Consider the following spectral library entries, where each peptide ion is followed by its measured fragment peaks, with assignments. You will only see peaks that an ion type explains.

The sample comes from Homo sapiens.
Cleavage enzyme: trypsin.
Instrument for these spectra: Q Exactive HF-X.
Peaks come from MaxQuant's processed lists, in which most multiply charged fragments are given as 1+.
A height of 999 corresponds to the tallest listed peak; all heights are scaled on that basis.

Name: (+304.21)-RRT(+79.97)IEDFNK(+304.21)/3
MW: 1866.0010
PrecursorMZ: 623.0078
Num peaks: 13
305.214 438 intact tag
309.212 207 b2^2+
451.320 376 y1
461.316 86 b1
471.792 141 b5-H3PO4^2+
565.363 162 y2
659.864 134 b8-H3PO4^2+
700.454 437 b3-H3PO4
712.433 543 y3
770.437 77 a3
827.460 105 y4
1057.606 999 b6-H3PO4
1155.587 208 b6
Assignment confidence: 0.99

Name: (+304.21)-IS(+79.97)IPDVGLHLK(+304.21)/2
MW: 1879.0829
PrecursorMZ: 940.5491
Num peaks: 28
110.072 244 immonium H
251.150 42 int LH
305.214 378 intact tag
308.172 47 int GLH
390.304 284 a1
418.299 567 b1
451.320 833 y1
487.320 875 b2-H3PO4
564.405 727 y2
600.405 999 b3-H3PO4
619.320 172 int PDVGLH
701.464 736 y3
812.485 455 b5-H3PO4
814.551 101 y4
871.569 365 y5
911.554 135 b6-H3PO4
968.574 175 b7-H3PO4
970.638 556 y6
1081.660 274 b8-H3PO4
1085.666 67 y7
1164.708 80 y8-H2O
1182.717 995 y8
1218.717 298 b9-H3PO4
1295.802 95 y9
1331.802 96 b10-H3PO4
1364.824 217 y10-H3PO4
1462.798 142 y10
1880.091 47 precursor
Assignment confidence: 0.99